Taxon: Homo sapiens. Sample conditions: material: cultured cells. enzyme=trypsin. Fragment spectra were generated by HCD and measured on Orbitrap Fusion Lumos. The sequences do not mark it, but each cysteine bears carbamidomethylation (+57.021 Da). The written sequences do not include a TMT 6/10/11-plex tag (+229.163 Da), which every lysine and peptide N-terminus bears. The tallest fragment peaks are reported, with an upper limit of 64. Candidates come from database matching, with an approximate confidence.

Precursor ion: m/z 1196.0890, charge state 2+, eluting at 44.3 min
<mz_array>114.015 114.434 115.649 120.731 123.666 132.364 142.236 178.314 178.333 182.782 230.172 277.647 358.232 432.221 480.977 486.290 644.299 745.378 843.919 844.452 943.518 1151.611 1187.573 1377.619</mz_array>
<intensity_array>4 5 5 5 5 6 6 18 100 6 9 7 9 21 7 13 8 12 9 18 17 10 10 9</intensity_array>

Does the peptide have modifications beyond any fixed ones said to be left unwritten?
None to report.

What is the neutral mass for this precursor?
That works out to 2390.163 Da: (m/z − 1.00728) × 2.

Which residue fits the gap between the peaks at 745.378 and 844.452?
Between the peaks lies a gap of 99.074, matching valine (V), for which the residue mass is 99.068.

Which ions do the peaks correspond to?
230.17: intact tag
358.23: b(1)
432.22: y(4)
486.29: b(2)
644.30: y(6)
745.38: b(4)
844.45: b(5)
943.52: b(6)
1151.61: b(8)
1187.57: parent-NH3++
1377.62: y(12)

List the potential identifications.
QQQMVVAHQYSFAPDGEAR [99%]

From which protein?
Tensin-3 (TNS3, Q68CZ2), residues 592 to 610.